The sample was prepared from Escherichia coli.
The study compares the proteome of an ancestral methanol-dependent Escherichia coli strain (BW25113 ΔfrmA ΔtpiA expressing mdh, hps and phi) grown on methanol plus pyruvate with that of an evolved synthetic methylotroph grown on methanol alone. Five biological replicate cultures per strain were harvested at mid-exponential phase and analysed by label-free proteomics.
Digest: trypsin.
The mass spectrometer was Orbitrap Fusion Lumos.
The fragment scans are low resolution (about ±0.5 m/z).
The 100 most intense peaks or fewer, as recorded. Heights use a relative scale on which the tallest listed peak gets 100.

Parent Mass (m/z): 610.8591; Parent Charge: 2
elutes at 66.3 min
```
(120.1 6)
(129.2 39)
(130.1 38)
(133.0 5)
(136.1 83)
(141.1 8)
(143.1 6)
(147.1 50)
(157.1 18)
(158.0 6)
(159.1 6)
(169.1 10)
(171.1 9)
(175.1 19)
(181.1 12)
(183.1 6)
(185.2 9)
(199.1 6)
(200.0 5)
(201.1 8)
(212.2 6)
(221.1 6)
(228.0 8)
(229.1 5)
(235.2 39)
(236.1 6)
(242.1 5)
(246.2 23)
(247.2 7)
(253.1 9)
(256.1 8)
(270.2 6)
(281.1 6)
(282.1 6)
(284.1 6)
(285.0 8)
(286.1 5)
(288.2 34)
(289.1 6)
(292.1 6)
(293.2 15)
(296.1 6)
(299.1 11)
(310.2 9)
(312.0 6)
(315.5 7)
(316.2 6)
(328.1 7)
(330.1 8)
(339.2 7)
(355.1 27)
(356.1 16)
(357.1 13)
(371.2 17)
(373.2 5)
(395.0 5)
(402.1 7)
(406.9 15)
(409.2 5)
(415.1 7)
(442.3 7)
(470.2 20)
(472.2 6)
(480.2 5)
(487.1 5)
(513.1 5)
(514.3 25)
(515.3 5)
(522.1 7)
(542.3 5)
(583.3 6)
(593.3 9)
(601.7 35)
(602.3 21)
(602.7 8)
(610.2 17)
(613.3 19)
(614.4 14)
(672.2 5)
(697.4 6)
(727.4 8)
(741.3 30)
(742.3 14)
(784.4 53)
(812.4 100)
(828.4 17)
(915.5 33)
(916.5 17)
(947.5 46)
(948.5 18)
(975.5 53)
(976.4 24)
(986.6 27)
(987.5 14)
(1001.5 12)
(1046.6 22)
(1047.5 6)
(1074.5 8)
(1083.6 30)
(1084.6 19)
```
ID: HPASTLLVAGVR - 0.99
Molecular formula: C54H93N17O15 | Theoretical neutral mass: 1219.7037 Da | Mass error: -0.0 ppm | Share of listed intensity explained: 27% | Cleavages seen: 9 of 11 | Measured neutral mass: 1219.704 Da | Order taken from the database: L7-V8, A9-G10
Ion assignments:
  175.1 y1
  235.2 b2
  256.1 y2-H2O
  288.2 b3-H2O
  402.1 y4
  542.3 y11^2+
  601.7 p-H2O^2+
  614.4 y6
  727.4 y7
  828.4 y8
  915.5 y9
  916.5 y9 isotope
  947.5 b10
  948.5 b10 isotope
  986.6 y10
  987.5 y10 isotope
  1046.6 b11
  1047.5 b11 isotope
  1083.6 y11
  1084.6 y11 isotope